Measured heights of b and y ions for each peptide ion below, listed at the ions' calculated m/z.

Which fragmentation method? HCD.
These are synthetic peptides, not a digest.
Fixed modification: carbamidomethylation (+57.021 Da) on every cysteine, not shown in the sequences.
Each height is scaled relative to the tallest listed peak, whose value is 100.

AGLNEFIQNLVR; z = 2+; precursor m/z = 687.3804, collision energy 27
• 129.07 1% = b2
• 175.12 19% = y1
• 242.15 13% = b3
• 274.19 22% = y2
• 356.19 15% = b4
• 387.27 11% = y3
• 445.27 2% = y7^2+
• 485.24 20% = b5
• 501.31 35% = y4
• 509.79 1% = y8^2+
• 566.81 9% = y9^2+
• 623.35 5% = y10^2+
• 629.37 84% = y5
• 632.30 13% = b6
• 651.86 2% = y11^2+
• 742.46 86% = y6
• 745.39 8% = b7
• 873.45 4% = b8
• 889.53 100% = y7
• 987.49 2% = b9
• 1018.57 39% = y8
• 1100.57 4% = b10
• 1132.61 32% = y9
• 1199.64 2% = b11

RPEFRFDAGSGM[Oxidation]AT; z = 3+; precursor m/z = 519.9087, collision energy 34
• 120.07 25% = y1
• 191.10 9% = y2
• 254.16 3% = b2
• 343.69 3% = b5^2+
• 383.20 5% = b3
• 474.74 25% = b7^2+
• 510.26 4% = b8^2+
• 538.77 6% = b9^2+
• 582.28 9% = b10^2+
• 610.79 100% = b11^2+
• 684.31 36% = b12^2+
• 719.83 5% = b13^2+

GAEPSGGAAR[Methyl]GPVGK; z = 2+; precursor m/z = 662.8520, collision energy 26
• 129.07 4% = b2
• 204.13 3% = y2
• 258.11 3% = b3
• 457.28 1% = y5
• 534.30 100% = y12^2+
• 598.82 13% = y13^2+
• 634.34 1% = y14^2+
• 698.43 2% = y7
• 826.49 2% = y9
• 868.43 1% = b10
• 883.51 4% = y10
• 970.54 4% = y11
• 1067.60 12% = y12
• 1121.57 3% = b13

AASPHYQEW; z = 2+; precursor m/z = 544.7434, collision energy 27
• 143.08 55% = b2
• 205.10 100% = y1
• 230.11 19% = b3
• 334.14 10% = y2
• 378.18 2% = b7^2+
• 430.19 1% = y6^2+
• 442.70 6% = b8^2+
• 462.20 2% = y3
• 464.23 9% = b5
• 473.71 8% = y7^2+
• 509.22 4% = y8^2+
• 625.26 3% = y4
• 627.29 15% = b6
• 755.35 35% = b7
• 762.32 21% = y5
• 859.37 28% = y6
• 884.39 88% = b8
• 946.41 41% = y7
• 1017.44 7% = y8

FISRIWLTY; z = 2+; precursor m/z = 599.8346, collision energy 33
• 182.08 79% = y1
• 261.16 10% = b2
• 283.13 79% = y2
• 396.21 2% = y3
• 402.23 7% = b6^2+
• 458.77 5% = b7^2+
• 504.29 23% = b4
• 509.30 7% = b8^2+
• 582.29 1% = y4
• 617.38 21% = b5
• 803.46 73% = b6
• 851.48 2% = y6
• 916.54 100% = b7
• 938.51 78% = y7
• 1017.59 32% = b8
• 1051.59 7% = y8

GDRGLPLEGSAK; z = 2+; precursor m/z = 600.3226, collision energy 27
• 147.11 47% = y1
• 218.15 27% = y2
• 305.18 10% = y3
• 329.16 13% = b3
• 362.20 55% = y4
• 419.72 7% = b8^2+
• 448.24 8% = b9^2+
• 491.25 16% = y5
• 491.75 15% = b10^2+
• 499.26 35% = b5
• 514.30 100% = y10^2+
• 527.27 7% = b11^2+
• 571.81 5% = y11^2+
• 596.32 2% = b6
• 701.38 42% = y7
• 709.40 24% = b7
• 838.44 54% = b8
• 871.49 15% = y9
• 895.46 13% = b9
• 982.50 28% = b10
• 1053.53 58% = b11